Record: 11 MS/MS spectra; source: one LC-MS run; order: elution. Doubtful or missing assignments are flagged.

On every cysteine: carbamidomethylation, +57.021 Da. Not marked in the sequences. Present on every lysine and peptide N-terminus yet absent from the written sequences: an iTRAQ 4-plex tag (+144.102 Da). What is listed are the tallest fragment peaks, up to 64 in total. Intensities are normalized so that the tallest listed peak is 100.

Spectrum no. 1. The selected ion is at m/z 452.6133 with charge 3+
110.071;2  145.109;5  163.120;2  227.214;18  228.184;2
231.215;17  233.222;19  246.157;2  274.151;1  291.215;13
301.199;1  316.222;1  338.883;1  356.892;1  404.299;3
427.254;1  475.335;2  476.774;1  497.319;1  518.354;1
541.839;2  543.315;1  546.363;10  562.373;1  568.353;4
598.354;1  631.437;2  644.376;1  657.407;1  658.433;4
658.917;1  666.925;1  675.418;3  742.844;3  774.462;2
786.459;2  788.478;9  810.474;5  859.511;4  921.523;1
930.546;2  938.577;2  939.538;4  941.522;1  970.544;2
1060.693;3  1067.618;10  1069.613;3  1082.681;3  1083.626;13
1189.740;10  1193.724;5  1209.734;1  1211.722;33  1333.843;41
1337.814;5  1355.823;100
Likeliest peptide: none found

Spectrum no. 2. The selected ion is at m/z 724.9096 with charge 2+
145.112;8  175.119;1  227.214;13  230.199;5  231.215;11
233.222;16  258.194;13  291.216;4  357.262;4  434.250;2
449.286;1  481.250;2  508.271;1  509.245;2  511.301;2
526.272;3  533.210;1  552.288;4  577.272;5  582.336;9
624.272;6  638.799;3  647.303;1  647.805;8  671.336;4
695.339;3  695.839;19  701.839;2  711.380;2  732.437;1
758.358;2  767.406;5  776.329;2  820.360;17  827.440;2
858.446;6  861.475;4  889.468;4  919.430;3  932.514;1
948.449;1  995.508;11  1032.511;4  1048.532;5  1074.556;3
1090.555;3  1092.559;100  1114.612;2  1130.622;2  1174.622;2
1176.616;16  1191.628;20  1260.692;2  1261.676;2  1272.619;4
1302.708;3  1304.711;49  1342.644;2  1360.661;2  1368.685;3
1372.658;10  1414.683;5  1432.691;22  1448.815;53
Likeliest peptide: not identified

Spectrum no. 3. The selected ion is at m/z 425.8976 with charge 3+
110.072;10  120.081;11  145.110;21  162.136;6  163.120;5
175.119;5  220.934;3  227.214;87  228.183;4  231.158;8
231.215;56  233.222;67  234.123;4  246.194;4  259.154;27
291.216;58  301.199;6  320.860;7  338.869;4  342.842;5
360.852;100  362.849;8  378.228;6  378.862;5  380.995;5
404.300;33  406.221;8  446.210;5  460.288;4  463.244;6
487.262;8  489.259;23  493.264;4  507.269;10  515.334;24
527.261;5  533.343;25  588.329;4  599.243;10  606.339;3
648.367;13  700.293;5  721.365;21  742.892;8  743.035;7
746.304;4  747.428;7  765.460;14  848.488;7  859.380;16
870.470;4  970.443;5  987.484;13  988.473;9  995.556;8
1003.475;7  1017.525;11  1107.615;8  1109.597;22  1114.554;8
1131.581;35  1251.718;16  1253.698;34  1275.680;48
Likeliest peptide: NFTVDELK with a sodium ion in place of a proton (+21.982 Da); the site is not settled (prob. 90%)
Fragment assignments:
y1 +K: 291.22
y2 +L: 404.30
y6: 870.47
b1 +N: 259.15
b2 +F: 406.22
b3 +T: 507.27
b4 +V: 606.34
b5 +D: 721.37
b3-H2O: 489.26
b4-H2O: 588.33
a1: 231.16
a2: 378.23
prec: 1275.68
Imm-F: 120.08
tag ion: 145.11

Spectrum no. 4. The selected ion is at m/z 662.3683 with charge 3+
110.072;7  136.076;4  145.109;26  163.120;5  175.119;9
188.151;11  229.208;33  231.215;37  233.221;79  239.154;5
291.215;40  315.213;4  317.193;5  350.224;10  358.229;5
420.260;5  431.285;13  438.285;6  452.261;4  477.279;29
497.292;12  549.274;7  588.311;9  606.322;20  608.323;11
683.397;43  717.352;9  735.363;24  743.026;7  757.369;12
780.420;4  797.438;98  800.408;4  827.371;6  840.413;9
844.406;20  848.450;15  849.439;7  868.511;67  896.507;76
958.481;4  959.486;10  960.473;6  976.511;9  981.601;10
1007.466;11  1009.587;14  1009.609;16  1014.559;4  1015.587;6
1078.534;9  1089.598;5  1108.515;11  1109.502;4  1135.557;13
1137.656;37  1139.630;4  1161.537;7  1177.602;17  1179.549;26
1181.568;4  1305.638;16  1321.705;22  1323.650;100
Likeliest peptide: GRPIN(deam)NVIQLEEGEK (prob. 90%)
Fragment assignments:
y1 +K: 291.22
y2 +E: 420.26
y3 +G: 477.28
y4 +E: 606.32
y5 +E: 735.36
y6 +L: 848.45
y7 +Q: 976.51
y8 +I: 1089.60
b2 +GR: 358.23
b5 +PIN(deam): 683.40
b6 +N: 797.44
b7 +V: 896.51
b8 +I: 1009.59
b9 +Q: 1137.66
y4-H2O: 588.31
y5-H2O: 717.35
y7-NH3: 959.49
b6-NH3: 780.42
a7: 868.51
a8: 981.60
tag ion: 145.11

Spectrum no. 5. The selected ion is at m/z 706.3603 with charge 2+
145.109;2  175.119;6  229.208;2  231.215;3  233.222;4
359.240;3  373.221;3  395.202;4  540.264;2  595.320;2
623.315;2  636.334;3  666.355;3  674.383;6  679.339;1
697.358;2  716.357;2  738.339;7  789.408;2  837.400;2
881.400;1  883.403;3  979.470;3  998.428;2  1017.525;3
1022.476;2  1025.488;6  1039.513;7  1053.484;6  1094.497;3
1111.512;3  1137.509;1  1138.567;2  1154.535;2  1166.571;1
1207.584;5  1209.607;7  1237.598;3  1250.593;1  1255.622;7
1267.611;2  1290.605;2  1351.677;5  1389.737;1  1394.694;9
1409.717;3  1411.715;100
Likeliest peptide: LDVEDVSELAR + a sodium ion in place of a proton (+21.982 Da) (site open) (prob. 90%)
Fragment assignments:
y1 +R: 175.12
y3 +LA: 359.24
y6 +VSE: 674.38
y7 +D: 789.41
y7²⁺: 395.20
y9 +VE(na): 1039.51
y10 +D: 1154.54
b2 +LD: 373.22
b4 +VE(na): 623.32
b5 +D: 738.34
b6 +V: 837.40
b8 +SE: 1053.48
b9 +L: 1166.57
b10 +A: 1237.60
y9-NH3: 1022.48
y10-NH3: 1137.51
a4: 595.32
a8: 1025.49
a9: 1138.57
a10: 1209.61
prec-H2O²⁺: 697.36
prec: 1411.72
tag ion: 145.11

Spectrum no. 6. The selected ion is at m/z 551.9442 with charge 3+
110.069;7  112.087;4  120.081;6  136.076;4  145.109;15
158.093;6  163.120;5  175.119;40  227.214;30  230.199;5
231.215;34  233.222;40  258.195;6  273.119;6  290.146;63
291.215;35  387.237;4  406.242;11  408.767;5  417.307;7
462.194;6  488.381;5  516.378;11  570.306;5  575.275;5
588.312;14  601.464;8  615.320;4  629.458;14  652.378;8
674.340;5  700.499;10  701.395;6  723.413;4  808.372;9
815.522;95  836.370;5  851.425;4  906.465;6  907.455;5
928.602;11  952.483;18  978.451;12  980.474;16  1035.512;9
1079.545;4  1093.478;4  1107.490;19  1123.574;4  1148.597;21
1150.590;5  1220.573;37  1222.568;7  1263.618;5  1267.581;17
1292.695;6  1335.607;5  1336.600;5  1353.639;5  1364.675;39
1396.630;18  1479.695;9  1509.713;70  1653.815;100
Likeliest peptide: LESNLQEVLGDDR + a sodium ion in place of a proton (+21.982 Da) (site open) (prob. 90%)
Fragment assignments:
y1 +R: 175.12
y2 +D: 290.15
y4 +GD: 462.19
y5 +L: 575.28
y6 +V: 674.34
y11: 1267.58
y12 +E: 1396.63
b1 +L: 258.20
b2 +E: 387.24
b4 +SN: 588.31
b5 +L: 701.40
b7 +QE(na): 980.47
b8 +V: 1079.55
b11 +LGD: 1364.68
b12 +D: 1479.70
y1-NH3: 158.09
y2-NH3: 273.12
b4-H2O: 570.31
a1: 230.20
a7: 952.48
prec: 1653.82
Imm-R-NH3: 112.09
tag ion: 145.11

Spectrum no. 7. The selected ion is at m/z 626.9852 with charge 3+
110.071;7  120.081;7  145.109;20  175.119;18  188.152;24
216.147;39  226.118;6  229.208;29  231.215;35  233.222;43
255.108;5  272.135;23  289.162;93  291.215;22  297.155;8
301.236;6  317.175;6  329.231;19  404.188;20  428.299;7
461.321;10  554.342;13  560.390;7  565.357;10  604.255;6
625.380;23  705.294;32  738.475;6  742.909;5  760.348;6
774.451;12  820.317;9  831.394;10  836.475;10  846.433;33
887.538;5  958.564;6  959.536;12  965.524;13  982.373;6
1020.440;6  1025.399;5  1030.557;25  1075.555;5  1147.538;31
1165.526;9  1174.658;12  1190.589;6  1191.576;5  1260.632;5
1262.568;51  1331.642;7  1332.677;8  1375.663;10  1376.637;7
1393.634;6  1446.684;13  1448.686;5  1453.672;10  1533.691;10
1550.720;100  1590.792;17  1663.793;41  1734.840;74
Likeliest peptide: unassigned

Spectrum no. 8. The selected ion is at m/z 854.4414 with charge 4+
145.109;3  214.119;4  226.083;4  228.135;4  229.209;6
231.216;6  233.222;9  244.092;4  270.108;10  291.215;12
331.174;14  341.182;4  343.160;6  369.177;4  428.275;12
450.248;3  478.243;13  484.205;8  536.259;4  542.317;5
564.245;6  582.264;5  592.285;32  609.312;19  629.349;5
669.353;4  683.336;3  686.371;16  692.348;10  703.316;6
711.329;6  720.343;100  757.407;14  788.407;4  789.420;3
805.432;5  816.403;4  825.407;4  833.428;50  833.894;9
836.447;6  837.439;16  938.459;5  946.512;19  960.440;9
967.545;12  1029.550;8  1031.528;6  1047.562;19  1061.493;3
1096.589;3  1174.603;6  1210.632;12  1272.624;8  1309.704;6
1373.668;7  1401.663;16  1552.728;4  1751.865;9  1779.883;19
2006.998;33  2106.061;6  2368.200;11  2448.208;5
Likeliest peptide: ADFNQILTPGDVDGGIINVVNEIPAGSNHK with a sodium ion in place of a proton (+21.982 Da); the site is not settled (prob. 90%)
Protein match: Inorganic pyrophosphatase (ppa, A0A1D3IZ32)
Fragment assignments:
y1 +K: 291.22
y2 +H: 428.28
y3 +N: 542.32
y4 +S: 629.35
y5 +G: 686.37
y6 +A: 757.41
y8 +IP: 967.55
y9 +E: 1096.59
y10 +N: 1210.63
y11 +V: 1309.70
y22: 2368.20
b2 +AD: 331.17
b3 +F: 478.24
b4 +N: 592.29
b5 +Q: 720.34
b6 +I: 833.43
b7 +L: 946.51
b8 +T: 1047.56
b13: 1552.73
b18: 2007.00
b19 +V: 2106.06
b22 +VNE: 2448.21
y7-H2O: 836.45
y7-NH3: 837.44
b5-NH3: 703.32
b6-NH3: 816.40
b8-H2O: 1029.55
a3: 450.25
a5: 692.35
a6: 805.43
int. NV: 214.12
int. NE-H2O: 226.08
int. IN: 228.14
int. NE: 244.09
int. VNE: 343.16
tag ion: 145.11

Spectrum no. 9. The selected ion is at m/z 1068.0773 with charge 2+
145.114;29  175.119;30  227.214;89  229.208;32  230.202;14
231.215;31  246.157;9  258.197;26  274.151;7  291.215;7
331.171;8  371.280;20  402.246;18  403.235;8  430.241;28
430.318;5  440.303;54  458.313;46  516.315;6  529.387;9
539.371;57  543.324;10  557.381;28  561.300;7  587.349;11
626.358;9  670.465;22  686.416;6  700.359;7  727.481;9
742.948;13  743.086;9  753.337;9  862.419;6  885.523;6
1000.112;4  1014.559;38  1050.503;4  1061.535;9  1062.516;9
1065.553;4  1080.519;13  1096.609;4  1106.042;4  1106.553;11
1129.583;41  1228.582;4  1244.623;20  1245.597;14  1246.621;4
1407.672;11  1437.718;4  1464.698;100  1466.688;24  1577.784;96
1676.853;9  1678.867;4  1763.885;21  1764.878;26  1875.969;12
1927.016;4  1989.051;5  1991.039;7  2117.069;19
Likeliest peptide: LLSVLGYDDEQAVAIVER selected as M+1 (prob. 99%)
Protein match: Phage associated protein (WHOF_01892C, A0AB74EHU5)
Fragment assignments:
y1 +R: 175.12
y3 +VE: 403.24
y4 +I: 516.32
y5 +A: 587.35
y6 +V: 686.42
y8 +QA: 885.52
y9 +E: 1014.56
y10 +D: 1129.58
y11 +D: 1244.62
y12 +Y: 1407.67
y13 +G: 1464.70
y14 +L: 1577.78
y15 +V: 1676.85
y16 +S: 1763.89
b1 +L: 258.20
b2 +L: 371.28
b3 +S: 458.31
b4 +V: 557.38
b5 +L: 670.47
b6 +G: 727.48
b3-H2O: 440.30
b4-H2O: 539.37
a1: 230.20
a3: 430.32
a4: 529.39
y16 iso1: 1764.88

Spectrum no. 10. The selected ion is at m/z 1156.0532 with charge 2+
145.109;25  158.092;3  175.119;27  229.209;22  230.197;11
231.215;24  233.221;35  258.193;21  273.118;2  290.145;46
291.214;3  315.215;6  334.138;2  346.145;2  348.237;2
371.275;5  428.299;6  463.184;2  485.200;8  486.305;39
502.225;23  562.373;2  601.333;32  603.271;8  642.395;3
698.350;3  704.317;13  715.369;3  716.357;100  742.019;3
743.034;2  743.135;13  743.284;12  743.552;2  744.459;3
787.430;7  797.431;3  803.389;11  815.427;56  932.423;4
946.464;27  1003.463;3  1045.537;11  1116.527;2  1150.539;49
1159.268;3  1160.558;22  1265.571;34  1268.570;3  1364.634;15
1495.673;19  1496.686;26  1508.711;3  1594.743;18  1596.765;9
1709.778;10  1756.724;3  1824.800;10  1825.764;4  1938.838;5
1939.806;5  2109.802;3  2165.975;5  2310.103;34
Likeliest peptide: LLDDDVMVDFAEVTTPDDR selected as M+1 (prob. 99%)
Fragment assignments:
y1 +R: 175.12
y2 +D: 290.15
y4 +PD: 502.23
y5 +T: 603.27
y6 +T: 704.32
y7 +V: 803.39
y8 +E: 932.42
y9 +A: 1003.46
y10 +F: 1150.54
y11 +D: 1265.57
y12 +V: 1364.63
y13 +M: 1495.67
y14 +V: 1594.74
y15 +D: 1709.78
y16 +D: 1824.80
y17 +D: 1939.81
b1 +L: 258.19
b2 +L: 371.28
b3 +D: 486.31
b4 +D: 601.33
b5 +D: 716.36
b6 +V: 815.43
b7 +M: 946.46
b8 +V: 1045.54
b9 +D: 1160.56
y1-NH3: 158.09
y2-NH3: 273.12
y4-NH3: 485.20
b5-H2O: 698.35
a1: 230.20
a6: 787.43
prec: 2310.10
int. DFA: 334.14
int. DVM: 346.15
int. DFAE: 463.18
tag ion: 145.11
y13 iso1: 1496.69

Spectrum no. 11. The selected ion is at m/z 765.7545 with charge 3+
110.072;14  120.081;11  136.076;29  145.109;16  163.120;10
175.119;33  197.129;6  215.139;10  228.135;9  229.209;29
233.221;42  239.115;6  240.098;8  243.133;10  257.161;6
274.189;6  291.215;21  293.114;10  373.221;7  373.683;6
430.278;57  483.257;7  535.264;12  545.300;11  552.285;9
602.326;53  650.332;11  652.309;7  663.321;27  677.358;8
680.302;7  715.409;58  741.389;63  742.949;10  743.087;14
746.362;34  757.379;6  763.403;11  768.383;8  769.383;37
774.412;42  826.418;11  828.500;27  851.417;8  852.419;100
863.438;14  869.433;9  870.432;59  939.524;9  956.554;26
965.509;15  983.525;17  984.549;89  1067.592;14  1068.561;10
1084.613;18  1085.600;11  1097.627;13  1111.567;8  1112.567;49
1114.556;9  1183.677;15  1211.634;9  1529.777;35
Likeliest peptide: LDEN(-nh3)GLTLEVQQLLGDGVVR (prob. 35%)
Fragment assignments:
y1 +R: 175.12
y2 +V: 274.19
y4 +GV: 430.28
y5 +D: 545.30
y6 +G: 602.33
y7 +L: 715.41
y8 +L: 828.50
y9 +Q: 956.55
y10 +Q: 1084.61
y11 +V: 1183.68
b2 +LD: 373.22
b6: 769.38
b7 +T: 870.43
b8 +L: 983.53
b9 +E: 1112.57
b10 +V: 1211.63
y2-NH3: 257.16
y9-NH3: 939.52
y10-NH3: 1067.59
b7-H2O: 852.42
b8-H2O: 965.51
a6: 741.39
int. LT-H2O: 197.13
int. LT: 215.14
int. VQ: 228.14
int. LE: 243.13
tag ion: 145.11

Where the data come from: This one is from Neisseria gonorrhoeae. Sample conditions: material: cells; medium: GC agar; time: 20 h growth; extract: whole-cell lysate, tryptic peptides; itraq channels: reference strain ATCC 49226 (114) and three cephalosporin-resistant clinical isolates (115, 116, 117). Enzyme used for proteolysis: trypsin. Mass spectrometer: Q Exactive.